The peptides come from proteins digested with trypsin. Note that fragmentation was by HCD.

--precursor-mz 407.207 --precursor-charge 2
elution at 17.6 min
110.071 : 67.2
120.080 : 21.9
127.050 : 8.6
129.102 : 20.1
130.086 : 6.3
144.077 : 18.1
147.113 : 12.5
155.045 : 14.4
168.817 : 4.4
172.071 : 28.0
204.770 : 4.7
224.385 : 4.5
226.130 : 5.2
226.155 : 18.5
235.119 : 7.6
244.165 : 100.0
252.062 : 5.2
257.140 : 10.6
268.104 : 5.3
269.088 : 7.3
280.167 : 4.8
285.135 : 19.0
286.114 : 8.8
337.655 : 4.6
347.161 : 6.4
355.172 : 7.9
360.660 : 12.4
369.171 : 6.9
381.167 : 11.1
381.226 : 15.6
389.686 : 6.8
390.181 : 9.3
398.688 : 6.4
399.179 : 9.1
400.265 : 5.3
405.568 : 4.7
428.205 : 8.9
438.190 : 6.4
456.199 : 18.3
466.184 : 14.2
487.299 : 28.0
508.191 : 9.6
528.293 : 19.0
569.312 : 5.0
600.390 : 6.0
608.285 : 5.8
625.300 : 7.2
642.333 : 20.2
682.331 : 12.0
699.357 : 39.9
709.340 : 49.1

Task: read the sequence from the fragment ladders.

A neutral mass of 812.399 Da follows from the precursor at m/z 407.207 with charge 2+.

The y series goes from the C-terminus, and its starting value is water plus a proton (19.018):
y1 147.113: +128.095 = K
y2 244.165: +97.052 = P
y3 381.226: +137.061 = H
y4 528.293: +147.067 = F
y5 642.333: +114.040 = N
y6 699.357: +57.024 = G
From the last y ion to the whole peptide (MH+): 114.05 = N

b-ion ladder, read starting at the N-terminus, from a single proton (1.007):
b2 172.071: +171.064 = a gap (could be G + N, in either order)
b3 286.114: +114.043 = N

Answer: the peptide is NGNFHPK, with calculated mass 812.393 Da.

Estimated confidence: 90%
Ion assignments: {"147.113": "y1", "244.165": "y2", "381.226": "y3", "528.293": "y4", "642.333": "y5", "699.357": "y6", "172.071": "b2", "286.114": "b3", "129.102": "y1-H2O", "130.086": "y1-NH3", "226.155": "y2-H2O", "682.331": "y6-NH3", "155.045": "b2-NH3", "268.104": "b3-H2O", "269.088": "b3-NH3", "144.077": "a2", "398.688": "precursor-NH3++", "235.119": "internal HP", "257.140": "internal FH-CO", "285.135": "internal FH", "399.179": "internal NFH", "456.199": "internal GNFH", "110.071": "imm(H)", "120.080": "imm(F)"}